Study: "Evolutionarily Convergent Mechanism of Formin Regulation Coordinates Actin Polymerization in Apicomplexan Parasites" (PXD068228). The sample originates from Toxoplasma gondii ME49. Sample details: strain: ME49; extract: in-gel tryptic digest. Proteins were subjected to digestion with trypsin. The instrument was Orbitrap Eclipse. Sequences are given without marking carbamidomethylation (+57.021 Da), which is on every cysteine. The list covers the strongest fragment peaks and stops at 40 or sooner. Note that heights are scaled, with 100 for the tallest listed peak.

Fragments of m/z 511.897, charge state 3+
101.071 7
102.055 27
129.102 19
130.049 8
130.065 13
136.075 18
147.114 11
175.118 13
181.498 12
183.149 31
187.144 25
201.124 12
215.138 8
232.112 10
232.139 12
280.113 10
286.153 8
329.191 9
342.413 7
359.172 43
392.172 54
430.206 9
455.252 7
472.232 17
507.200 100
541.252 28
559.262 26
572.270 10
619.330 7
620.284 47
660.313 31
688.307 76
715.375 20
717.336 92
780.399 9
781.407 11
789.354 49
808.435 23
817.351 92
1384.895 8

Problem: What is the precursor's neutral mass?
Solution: 1532.669 Da [(m/z − 1.00728) × 3].

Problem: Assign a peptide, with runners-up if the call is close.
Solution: REWSEEPIDCGR
Confidence: 99%

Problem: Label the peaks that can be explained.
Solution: imm. E at 102.055 | y1 at 175.118 | y2 at 232.139 | b2 at 286.153 | y6^2 at 359.172 | y3 at 392.172 | b3 at 472.232 | y4 at 507.200 | b4-H2O at 541.252 | b4 at 559.262 | y5 at 620.284 | a5 at 660.313 | b5 at 688.307 | y6 at 717.336 | a6 at 789.354 | b6 at 817.351